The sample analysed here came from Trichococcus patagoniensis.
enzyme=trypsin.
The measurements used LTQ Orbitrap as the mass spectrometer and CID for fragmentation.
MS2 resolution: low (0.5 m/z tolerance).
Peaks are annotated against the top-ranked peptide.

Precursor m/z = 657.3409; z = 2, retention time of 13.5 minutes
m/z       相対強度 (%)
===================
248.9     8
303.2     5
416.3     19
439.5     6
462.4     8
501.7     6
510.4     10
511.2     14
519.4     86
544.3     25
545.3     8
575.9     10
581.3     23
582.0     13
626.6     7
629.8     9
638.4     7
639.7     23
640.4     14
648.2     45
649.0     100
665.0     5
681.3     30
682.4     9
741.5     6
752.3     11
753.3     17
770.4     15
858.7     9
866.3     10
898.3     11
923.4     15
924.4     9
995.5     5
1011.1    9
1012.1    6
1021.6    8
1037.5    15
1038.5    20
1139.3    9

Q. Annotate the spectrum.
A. y9^2 519.4 | precursor-18^2 648.2 | y5 681.3 | y4 544.3 | y3 416.3 | b7-17 753.3 | b7 770.4 | y9 1037.5 | y8 923.4 | b8 898.3 | y6 or b7-18 752.3 | y10^2 575.9 | y7 866.3 | b10 1139.3 | y5 M+1 682.4 | y8 M+1 924.4 | y8^2 462.4 | y2 303.2

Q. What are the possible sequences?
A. {"YLNGNAHQLQR": 0.99}

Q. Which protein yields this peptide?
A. Ribonuclease Z (rnz, A0A2T5IKC1), residues 275 to 285.

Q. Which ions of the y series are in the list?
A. y2, y3, y4, y5, y7, y8, y9 and y10.

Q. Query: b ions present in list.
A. b7, b8 and b10.

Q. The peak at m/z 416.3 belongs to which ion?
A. At m/z 416.3 the ion is y3, which denotes the last 3 residues (LQR), charge 1+.